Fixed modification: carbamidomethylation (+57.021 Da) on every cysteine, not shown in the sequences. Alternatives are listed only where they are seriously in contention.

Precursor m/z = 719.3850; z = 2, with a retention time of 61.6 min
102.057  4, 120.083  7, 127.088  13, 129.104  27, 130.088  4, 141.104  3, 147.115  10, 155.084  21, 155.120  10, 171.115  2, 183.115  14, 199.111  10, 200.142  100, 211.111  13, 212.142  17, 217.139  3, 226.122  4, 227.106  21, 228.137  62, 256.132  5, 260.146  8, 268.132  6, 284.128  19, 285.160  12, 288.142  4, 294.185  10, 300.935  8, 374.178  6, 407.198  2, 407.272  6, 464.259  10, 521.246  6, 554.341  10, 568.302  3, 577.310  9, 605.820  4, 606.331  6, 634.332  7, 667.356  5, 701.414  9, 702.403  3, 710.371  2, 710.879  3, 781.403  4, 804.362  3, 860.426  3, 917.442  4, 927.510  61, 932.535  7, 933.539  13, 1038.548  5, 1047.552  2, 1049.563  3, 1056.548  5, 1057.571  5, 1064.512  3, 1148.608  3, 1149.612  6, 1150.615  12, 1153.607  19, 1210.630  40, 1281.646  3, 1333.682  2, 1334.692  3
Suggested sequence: NLGPEPEFFLFK
ID confidence: firm
Modified residues: none
Formula: C71H100N14O18
Mass error: +14.9 ppm
Explained intensity: 76%
Precursor neutral mass: 1436.755 Da
Order not shown by the fragments: N1-L2, P6-E7
Matched peaks: 200.142 [a2+], 228.137 [b2+], 927.510 [y7+], 1210.630 [y10+], 129.104 [y1-H2O+], 227.106 [int PE], 155.084 [int GP], 1153.607 [y9+], 284.128 [int GPE], 127.088 [int GP-CO], 211.111 [b2-NH3+], 285.160 [b3+], 464.259 [y7++], 294.185 [y2+], 199.111 [int PE-CO], 147.115 [y1+], 554.341 [y4+], 577.310 [y9++], 701.414 [y5+], 120.083 [immonium F], 634.332 [int PEFFL], 407.272 [y3+], 268.132 [b3-NH3+], 374.178 [int PEF], 521.246 [int PEFF], 1056.548 [y8+], 1038.548 [y8-H2O+], 781.403 [int PEFFLF], 605.820 [y10++], 102.057 [immonium E], 130.088 [y1-NH3+], 568.302 [y9-H2O++], 171.115 [int LG]

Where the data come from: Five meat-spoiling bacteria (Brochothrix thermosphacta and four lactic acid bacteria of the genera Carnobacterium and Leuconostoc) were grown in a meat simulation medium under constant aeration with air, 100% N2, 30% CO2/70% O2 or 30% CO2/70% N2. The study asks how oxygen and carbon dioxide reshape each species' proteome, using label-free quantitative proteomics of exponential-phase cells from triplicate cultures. Digestion was done with trypsin. Fragmentation: HCD; instrument: Q Exactive HF-X.